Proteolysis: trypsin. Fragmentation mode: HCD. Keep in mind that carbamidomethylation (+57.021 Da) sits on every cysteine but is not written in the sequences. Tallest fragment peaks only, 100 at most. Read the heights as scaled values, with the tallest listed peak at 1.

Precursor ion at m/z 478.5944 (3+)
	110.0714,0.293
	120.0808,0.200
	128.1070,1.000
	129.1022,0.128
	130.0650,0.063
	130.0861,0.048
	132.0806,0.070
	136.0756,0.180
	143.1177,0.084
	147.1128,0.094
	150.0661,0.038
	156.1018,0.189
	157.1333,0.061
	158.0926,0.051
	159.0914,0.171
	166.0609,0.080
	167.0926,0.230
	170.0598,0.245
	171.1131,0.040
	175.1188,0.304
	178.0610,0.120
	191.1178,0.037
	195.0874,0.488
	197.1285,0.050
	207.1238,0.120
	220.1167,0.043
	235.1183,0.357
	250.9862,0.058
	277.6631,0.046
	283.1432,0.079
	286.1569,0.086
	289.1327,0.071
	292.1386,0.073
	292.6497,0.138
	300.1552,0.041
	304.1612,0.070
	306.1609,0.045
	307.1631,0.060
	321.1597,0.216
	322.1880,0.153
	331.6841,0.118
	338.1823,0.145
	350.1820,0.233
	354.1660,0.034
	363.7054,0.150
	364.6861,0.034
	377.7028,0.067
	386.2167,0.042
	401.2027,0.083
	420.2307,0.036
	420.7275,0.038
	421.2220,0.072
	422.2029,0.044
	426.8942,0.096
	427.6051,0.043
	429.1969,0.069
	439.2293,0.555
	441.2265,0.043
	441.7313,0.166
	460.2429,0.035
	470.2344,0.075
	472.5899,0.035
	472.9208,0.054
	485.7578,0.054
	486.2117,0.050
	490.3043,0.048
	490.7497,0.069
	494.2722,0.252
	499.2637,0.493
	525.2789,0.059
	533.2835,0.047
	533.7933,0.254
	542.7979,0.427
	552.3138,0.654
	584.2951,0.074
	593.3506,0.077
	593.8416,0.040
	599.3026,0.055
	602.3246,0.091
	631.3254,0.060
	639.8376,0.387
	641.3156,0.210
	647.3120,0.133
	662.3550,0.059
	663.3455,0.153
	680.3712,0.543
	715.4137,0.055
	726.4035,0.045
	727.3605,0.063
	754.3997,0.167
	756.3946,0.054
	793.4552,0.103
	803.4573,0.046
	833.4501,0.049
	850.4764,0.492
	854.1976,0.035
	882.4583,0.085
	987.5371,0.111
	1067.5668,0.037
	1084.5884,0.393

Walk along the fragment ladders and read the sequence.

Neutral mass 1432.761 Da (precursor m/z 478.5944, 3+).

The y ions, taken from the C-terminus, build up from water plus a proton (19.018):
y1 175.1188: +156.1010 = R
y2 338.1823: +163.0635 = Y
y3 439.2293: +101.0470 = T
y4 552.3138: +113.0845 = L/I
y5 680.3712: +128.0574 = Q
y6 793.4552: +113.0840 = L/I
y7 850.4764: +57.0212 = G
y8 987.5371: +137.0607 = H
y9 1084.5884: +97.0513 = P
Interval from the last y ion to the full peptide (MH+): 349.18 = an unresolved gap

Take a proton (1.007) as the start and read the b series from the N-terminus:
b1 156.1018: +155.0945 = L/I with the terminal +42.01
b3 350.1820: +194.0802 = possibly G + H
b5 584.2951: +234.1131 = possibly A + Y, or F + S, or H + P
b6 641.3156: +57.0205 = G
b7 754.3997: +113.0841 = L/I
b8 882.4583: +128.0586 = Q

These singly charged ions give only part of the sequence: (+42.01)-L(194.0802 Da)PHGLQLTYR. L stands for leucine or isoleucine, which have the same mass.

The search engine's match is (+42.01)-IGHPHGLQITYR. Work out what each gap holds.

194.0802 = GH (calculated 194.080)
The whole peptide comes to 1432.758 Da, against 1432.761 measured.

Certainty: near certain
Peak assignments:
y1	175.12
y2	338.18
y3	439.23
y3^2+	220.12
y4	552.31
y5	680.37
y6	793.46
y7	850.48
y8	987.54
y8^2+	494.27
y9	1084.59
y9^2+	542.80
y11^2+	639.84
y11^3+	426.89
b1	156.10
b3	350.18
b5	584.30
b5^2+	292.65
b6	641.32
b6^2+	321.16
b7	754.40
b7^2+	377.70
b8	882.46
b8^2+	441.73
y1-NH3	158.09
y3-H2O	421.22
y3-NH3	422.20
y5-H2O	662.36
y5-NH3	663.35
y5-H2O^2+	331.68
y7-NH3	833.45
y8-NH3^2+	485.76
y9-NH3	1067.57
y9-H2O^2+	533.79
y10-H2O^2+	602.32
y11-NH3^2+	631.33
a1	128.11
a3	322.19
a7	726.40
p-H2O^3+	472.59
p-NH3^3+	472.92
internal GL-CO	143.12
internal GH-CO	167.09
internal GL	171.11
internal GH	195.09
internal HP-CO	207.12
internal HP	235.12
internal GHP	292.14
internal GHPH	429.20
internal PHGLQ	533.28
Imm-H	110.07
Imm-Y	136.08